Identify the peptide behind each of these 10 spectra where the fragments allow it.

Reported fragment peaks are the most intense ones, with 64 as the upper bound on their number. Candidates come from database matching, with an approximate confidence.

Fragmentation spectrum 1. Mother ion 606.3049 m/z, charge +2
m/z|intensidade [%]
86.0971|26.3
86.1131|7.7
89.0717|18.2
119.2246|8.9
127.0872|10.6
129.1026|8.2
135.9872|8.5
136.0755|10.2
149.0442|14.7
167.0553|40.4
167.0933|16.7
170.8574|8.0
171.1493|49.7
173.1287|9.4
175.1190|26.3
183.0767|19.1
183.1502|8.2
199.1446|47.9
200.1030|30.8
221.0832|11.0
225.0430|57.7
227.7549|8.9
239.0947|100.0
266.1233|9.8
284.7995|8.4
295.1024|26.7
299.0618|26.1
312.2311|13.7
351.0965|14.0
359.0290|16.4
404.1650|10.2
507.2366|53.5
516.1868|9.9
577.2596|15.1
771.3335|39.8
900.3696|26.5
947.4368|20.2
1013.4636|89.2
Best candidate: VVLEGHTDE[Carbamidomethyl]R (0.45); or VVLEGHTD[Carbamidomethyl]ER (0.25); or none of these (0.30)
Matched peaks, assuming the first:
86.0971: immonium L/I
171.1493: a2
175.1190: y1
199.1446: b2
312.2311: b3
507.2366: y8^2
577.2596: y4
771.3335: y6
900.3696: y7
1013.4636: y8

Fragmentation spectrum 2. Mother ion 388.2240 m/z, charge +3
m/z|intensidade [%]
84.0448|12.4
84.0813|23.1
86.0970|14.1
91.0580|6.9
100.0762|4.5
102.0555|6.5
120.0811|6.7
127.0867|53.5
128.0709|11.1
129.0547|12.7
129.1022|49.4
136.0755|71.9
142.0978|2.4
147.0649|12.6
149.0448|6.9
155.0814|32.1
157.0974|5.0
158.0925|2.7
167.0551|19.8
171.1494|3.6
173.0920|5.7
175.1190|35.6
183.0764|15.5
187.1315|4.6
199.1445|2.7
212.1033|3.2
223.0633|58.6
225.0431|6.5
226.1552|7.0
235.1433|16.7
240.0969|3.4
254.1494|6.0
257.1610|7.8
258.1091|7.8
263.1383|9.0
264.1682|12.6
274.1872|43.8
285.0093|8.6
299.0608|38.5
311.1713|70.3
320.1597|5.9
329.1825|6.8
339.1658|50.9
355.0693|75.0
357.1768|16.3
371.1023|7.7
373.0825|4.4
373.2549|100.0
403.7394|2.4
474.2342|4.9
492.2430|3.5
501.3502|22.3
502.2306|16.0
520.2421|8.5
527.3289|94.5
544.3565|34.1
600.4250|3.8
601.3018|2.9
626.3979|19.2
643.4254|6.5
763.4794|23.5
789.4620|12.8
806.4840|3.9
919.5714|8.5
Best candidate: EAGVYVK[Carbamyl]VVR (0.90)
Modified residues: carbamylation on K7; Theoretical neutral mass: 1161.6506 Da; Cleavages seen: 7 of 9; Stretches of unproven order: E1-G3
Matched peaks:
84.0448: immonium E-18
102.0555: a1
129.1022: internal GV-28
136.0755: immonium Y
157.0974: internal GV
158.0925: y1-17
171.1494: internal VV-28
173.0920: a2
175.1190: y1
183.0764: b2-18
187.1315: y3^2
199.1445: internal VV
235.1433: internal VY-28
240.0969: b3-18
257.1610: y2-17
258.1091: b3
263.1383: internal VY
264.1682: y4-17^2
274.1872: y2
320.1597: internal GVY
329.1825: a4
339.1658: b4-18
357.1768: b4
373.2549: y3
492.2430: a5
502.2306: b5-18
520.2421: b5
527.3289: y4-17
544.3565: y4
601.3018: b6-18
626.3979: y5-17
643.4254: y5
789.4620: y6-17
806.4840: y6

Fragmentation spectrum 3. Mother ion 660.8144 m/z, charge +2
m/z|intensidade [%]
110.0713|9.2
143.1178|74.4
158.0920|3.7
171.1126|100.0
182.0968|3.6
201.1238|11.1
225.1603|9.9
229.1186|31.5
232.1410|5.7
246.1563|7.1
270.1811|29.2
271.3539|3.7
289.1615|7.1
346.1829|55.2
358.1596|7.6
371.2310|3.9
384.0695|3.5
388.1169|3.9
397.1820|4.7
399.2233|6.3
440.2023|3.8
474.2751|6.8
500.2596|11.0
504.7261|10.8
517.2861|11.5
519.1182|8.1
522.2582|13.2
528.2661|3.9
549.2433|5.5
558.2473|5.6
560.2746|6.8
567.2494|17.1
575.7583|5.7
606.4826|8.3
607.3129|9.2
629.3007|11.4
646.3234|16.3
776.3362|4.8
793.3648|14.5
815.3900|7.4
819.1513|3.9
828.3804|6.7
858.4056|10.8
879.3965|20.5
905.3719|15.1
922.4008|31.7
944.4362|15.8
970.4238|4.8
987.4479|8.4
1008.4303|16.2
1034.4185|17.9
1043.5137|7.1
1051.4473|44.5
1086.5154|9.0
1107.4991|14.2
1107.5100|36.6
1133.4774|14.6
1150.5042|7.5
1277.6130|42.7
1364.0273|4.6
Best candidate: AVVEEM[Oxidation]EK[Carbamyl]GGGR (0.90)
Modified residues: oxidation on M6 and carbamylation on K8; Theoretical neutral mass: 1319.6140 Da; Cleavages seen: 9 of 11; Stretches of unproven order: A1-V2, G11-R12
Matched peaks:
143.1178: a2
158.0920: y1-17
171.1126: b2
201.1238: internal VE-28
229.1186: internal VE
232.1410: y2
270.1811: b3
289.1615: y3
346.1829: y4
358.1596: internal VEE
371.2310: a4
397.1820: y7^2
399.2233: b4
500.2596: y5-17
517.2861: y5
528.2661: b5
567.2494: y10-17^2
575.7583: y10^2
629.3007: y6-17
646.3234: y6
776.3362: y7-17
793.3648: y7
858.4056: y8-64
905.3719: y8-17
922.4008: y8
987.4479: y9-64
1034.4185: y9-17
1051.4473: y9
1086.5154: y10-64
1133.4774: y10-17
1150.5042: y10

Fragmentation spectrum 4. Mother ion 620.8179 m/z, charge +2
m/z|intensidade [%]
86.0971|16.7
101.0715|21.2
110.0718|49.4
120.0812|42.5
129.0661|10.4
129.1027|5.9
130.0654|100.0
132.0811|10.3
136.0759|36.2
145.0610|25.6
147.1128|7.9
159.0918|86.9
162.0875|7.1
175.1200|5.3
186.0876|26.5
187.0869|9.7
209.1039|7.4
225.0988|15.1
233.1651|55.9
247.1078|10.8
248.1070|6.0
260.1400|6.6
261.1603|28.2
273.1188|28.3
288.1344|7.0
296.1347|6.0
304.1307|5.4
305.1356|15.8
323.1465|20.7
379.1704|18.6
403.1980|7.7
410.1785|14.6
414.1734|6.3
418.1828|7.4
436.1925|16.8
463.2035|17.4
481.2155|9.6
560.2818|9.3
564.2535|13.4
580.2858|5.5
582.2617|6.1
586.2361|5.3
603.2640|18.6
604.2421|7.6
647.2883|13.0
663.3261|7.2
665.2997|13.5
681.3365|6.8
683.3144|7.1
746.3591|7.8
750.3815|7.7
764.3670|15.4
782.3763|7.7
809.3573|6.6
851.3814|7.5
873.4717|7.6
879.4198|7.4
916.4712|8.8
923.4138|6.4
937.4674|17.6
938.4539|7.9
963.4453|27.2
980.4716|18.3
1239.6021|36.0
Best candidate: FLTEEM[Oxidation]GVK[Carbamyl]K (0.55); or none of these (0.45)
Matched peaks:
86.0971: immonium L/I
120.0812: immonium F
129.1027: y1-18
147.1128: y1
233.1651: a2
261.1603: b2
304.1307: internal M[Oxidation]GV
750.3815: y6
879.4198: y7
916.4712: y8-64
923.4138: b8
963.4453: y8-17
980.4716: y8

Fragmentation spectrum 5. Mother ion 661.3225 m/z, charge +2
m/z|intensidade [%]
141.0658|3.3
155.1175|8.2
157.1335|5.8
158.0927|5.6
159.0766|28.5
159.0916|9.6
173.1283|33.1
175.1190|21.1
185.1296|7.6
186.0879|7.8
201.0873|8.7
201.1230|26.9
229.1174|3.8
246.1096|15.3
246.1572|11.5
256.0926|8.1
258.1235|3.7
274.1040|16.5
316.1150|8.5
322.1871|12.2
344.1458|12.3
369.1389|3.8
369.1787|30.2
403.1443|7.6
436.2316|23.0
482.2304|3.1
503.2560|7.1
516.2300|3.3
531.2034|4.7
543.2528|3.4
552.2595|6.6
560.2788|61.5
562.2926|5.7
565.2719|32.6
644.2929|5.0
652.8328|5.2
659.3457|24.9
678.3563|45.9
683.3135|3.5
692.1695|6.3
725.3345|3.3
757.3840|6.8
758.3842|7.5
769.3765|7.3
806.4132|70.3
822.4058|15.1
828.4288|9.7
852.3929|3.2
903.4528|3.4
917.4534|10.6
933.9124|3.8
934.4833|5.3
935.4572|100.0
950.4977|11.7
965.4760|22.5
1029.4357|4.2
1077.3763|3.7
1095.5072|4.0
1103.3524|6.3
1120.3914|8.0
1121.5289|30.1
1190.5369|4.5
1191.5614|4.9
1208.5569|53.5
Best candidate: ISE[Carbamidomethyl]EQLENFR (0.75); or none of these (0.25)
Matched peaks:
158.0927: y1-17
173.1283: a2
175.1190: y1
201.1230: b2
246.1096: internal SE[Carbamidomethyl]-28
256.0926: internal SE[Carbamidomethyl]-18
274.1040: internal SE[Carbamidomethyl]
316.1150: internal E[Carbamidomethyl]E
322.1871: y2
369.1787: b3-18
403.1443: internal SE[Carbamidomethyl]E
436.2316: y3
516.2300: b4
531.2034: internal SE[Carbamidomethyl]EQ
552.2595: y8-18^2
565.2719: y4
644.2929: b5
678.3563: y5
806.4132: y6
917.4534: y7-18
935.4572: y7
1121.5289: y8
1190.5369: y9-18
1208.5569: y9

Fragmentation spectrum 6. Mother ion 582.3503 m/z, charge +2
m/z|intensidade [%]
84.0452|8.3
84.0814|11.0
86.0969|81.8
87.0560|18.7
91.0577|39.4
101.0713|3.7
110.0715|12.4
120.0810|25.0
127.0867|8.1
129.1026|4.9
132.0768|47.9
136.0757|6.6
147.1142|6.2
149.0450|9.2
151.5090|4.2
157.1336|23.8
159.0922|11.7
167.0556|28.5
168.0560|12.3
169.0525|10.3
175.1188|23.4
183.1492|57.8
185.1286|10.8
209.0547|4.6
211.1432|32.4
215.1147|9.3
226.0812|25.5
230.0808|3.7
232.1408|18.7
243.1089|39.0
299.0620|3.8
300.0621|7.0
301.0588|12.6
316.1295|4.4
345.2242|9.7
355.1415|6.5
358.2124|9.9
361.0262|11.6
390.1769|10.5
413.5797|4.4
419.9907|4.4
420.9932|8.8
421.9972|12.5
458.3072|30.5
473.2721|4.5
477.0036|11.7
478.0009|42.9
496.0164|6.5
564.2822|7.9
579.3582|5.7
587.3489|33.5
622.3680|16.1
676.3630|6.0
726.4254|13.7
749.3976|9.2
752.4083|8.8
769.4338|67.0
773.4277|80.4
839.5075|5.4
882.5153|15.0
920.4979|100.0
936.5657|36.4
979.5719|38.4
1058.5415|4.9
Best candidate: ALPLFYLK[Carbamyl]R (0.90)
Modified residues: carbamylation on K8; Theoretical neutral mass: 1162.6863 Da; Cleavages seen: 5 of 8; Stretches of unproven order: A1-L2, Y6-K8
Matched peaks:
86.0969: immonium L/I
120.0810: immonium F
136.0757: immonium Y
157.1336: a2
175.1188: y1
185.1286: b2
358.2124: internal PLF
622.3680: y4
752.4083: y5-17
769.4338: y5
882.5153: y6
979.5719: y7

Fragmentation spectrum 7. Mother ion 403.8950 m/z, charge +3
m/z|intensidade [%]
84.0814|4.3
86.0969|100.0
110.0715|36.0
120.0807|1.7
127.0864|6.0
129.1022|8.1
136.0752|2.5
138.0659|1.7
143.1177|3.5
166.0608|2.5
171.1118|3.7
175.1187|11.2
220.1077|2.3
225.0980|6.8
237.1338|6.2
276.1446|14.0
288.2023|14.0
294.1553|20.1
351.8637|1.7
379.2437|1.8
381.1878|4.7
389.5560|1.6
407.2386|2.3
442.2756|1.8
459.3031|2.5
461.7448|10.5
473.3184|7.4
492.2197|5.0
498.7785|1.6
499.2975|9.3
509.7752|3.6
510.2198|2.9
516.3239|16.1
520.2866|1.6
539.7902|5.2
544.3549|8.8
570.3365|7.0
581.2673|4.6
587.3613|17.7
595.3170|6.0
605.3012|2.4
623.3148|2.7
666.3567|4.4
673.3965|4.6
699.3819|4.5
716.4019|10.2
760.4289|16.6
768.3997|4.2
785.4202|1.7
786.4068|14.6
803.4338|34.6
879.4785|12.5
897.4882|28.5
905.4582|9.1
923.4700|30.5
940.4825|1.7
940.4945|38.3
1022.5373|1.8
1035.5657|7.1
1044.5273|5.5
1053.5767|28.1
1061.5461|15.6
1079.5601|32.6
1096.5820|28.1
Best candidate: LGVHSEAGK[Carbamyl]LR (0.90)
Modified residues: carbamylation on K9; Theoretical neutral mass: 1208.6626 Da; Cleavages seen: 10 of 10; Stretches of unproven order: none
Matched peaks:
86.0969: immonium L/I
110.0715: immonium H
143.1177: a2
171.1118: b2
175.1187: y1
225.0980: internal HS
237.1338: internal VH
288.2023: y2
294.1553: internal GVH
379.2437: a4
381.1878: internal GVHS
407.2386: b4
442.2756: y3-17
459.3031: y3
461.7448: b9^2
499.2975: y4-17
509.7752: b10-17^2
516.3239: y4
520.2866: y9^2
539.7902: y10-18^2
570.3365: y5-17
587.3613: y5
595.3170: a6
605.3012: b6-18
623.3148: b6
699.3819: y6-17
716.4019: y6
785.4202: y7-18
786.4068: y7-17
803.4338: y7
923.4700: y8-17
940.4945: y8
1022.5373: y9-17
1035.5657: b10
1079.5601: y10-17
1096.5820: y10

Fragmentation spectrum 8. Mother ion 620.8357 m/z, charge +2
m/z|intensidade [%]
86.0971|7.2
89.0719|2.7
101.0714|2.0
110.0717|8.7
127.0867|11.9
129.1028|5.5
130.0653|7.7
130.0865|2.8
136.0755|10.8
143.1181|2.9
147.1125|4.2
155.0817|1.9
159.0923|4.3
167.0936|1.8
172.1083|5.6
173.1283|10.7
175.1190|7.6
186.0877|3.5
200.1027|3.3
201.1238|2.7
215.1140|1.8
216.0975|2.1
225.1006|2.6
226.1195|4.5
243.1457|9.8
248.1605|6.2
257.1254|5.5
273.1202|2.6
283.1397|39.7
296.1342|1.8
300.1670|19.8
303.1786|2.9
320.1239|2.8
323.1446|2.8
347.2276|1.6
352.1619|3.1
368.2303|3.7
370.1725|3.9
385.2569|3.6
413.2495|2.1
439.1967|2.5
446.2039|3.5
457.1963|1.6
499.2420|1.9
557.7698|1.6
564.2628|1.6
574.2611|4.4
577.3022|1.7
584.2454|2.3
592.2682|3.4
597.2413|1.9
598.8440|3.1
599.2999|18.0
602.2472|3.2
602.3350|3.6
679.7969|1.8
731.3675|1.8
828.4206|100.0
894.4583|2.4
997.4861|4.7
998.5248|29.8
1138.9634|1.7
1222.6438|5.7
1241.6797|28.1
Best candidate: AK[Carbamyl]GLPEAEVQR (0.80); or [Carbamyl]-AKGLPEAEVQR (0.10)
Matched peaks, assuming the first:
86.0971: immonium L/I
101.0714: immonium Q
175.1190: y1
226.1195: b2-17
243.1457: b2
283.1397: b3-17
300.1670: b3
303.1786: y2
385.2569: a4
413.2495: b4
731.3675: y6
828.4206: y7
998.5248: y9

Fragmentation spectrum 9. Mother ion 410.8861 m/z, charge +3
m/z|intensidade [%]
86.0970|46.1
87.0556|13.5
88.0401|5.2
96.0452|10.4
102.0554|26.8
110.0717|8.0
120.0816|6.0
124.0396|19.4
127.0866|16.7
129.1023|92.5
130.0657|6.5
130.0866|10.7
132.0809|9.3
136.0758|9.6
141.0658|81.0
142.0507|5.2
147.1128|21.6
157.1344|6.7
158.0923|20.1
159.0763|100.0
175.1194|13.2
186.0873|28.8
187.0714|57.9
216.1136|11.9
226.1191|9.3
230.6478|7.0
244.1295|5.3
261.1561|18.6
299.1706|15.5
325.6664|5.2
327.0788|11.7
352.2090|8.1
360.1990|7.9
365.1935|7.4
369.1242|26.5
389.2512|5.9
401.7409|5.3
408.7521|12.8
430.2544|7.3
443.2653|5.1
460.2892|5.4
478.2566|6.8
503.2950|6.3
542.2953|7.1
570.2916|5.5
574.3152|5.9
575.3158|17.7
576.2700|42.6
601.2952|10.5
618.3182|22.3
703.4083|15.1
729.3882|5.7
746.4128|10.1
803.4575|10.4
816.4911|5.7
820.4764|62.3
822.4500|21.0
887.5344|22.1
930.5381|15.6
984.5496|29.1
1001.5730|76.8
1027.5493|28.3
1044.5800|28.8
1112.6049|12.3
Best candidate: no confident match

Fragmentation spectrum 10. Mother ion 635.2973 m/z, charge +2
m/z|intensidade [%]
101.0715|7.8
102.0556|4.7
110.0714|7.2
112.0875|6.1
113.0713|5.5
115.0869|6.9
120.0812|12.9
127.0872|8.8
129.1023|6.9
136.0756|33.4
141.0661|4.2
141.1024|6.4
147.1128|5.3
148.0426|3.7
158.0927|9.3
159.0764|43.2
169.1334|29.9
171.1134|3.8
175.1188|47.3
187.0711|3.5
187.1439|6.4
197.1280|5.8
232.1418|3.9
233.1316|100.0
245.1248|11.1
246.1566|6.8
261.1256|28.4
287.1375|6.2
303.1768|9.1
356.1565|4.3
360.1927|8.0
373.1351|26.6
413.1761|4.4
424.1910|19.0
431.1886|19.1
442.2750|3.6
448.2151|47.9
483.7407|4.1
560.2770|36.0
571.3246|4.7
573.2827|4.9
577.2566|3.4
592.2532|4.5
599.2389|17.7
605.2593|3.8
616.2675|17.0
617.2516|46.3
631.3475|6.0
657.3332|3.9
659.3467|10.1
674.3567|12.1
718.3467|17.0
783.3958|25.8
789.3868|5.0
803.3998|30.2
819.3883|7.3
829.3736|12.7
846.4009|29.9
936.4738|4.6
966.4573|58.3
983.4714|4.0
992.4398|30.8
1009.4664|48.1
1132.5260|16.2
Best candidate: M[Oxidation]IYGDEAK[Carbamyl]AGR (0.85); or none of these (0.15)
Modified residues: oxidation on M1 and carbamylation on K8; Theoretical neutral mass: 1268.5819 Da; Cleavages seen: 7 of 10; Stretches of unproven order: M1-I2, E6-K8
Matched peaks:
102.0556: immonium E
112.0875: immonium R-17
136.0756: immonium Y
158.0927: y1-17
175.1188: y1
197.1280: b2-64
232.1418: y2
233.1316: a2
261.1256: b2
303.1768: y3
360.1927: b3-64
373.1351: internal GDEA
424.1910: b3
657.3332: y6-17
674.3567: y6
789.3868: y7
829.3736: y8-17
846.4009: y8
992.4398: y9-17
1009.4664: y9

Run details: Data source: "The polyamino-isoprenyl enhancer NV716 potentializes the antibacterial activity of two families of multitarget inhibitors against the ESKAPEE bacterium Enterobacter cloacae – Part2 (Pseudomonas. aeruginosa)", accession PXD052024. The biological source of the sample is Pseudomonas aeruginosa BWHPSA046. The digestion used trypsin. Spectra were acquired on Q Exactive Plus. The software merged each recognised isotope cluster into one peak at charge 1.